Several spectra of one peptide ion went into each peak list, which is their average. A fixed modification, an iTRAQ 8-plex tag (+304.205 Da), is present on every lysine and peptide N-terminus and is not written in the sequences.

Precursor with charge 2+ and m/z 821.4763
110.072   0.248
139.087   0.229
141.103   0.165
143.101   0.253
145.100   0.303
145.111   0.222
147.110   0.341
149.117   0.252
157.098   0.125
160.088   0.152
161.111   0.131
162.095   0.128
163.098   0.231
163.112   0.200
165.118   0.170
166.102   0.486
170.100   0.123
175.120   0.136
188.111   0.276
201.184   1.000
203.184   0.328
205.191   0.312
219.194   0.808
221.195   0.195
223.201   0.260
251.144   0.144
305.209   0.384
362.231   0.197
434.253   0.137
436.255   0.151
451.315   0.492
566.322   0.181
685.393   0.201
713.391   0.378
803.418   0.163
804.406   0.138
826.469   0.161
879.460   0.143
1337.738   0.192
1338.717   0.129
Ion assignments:
451.32: y1
305.21: intact tag
436.26: b1
879.46: b5
Assignment: MNSIEQALK, 90%
Chemical formula: C57[13C]14H124N18[15N]2O21S
Bonds covered: 3 of 8
Source protein: ECA polysaccharide chain length modulation protein (wzzE, P0AG00)
Location: 224-232
Species: Escherichia coli

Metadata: The sample analysed here came from Escherichia coli. Fragmentation was carried out by HCD.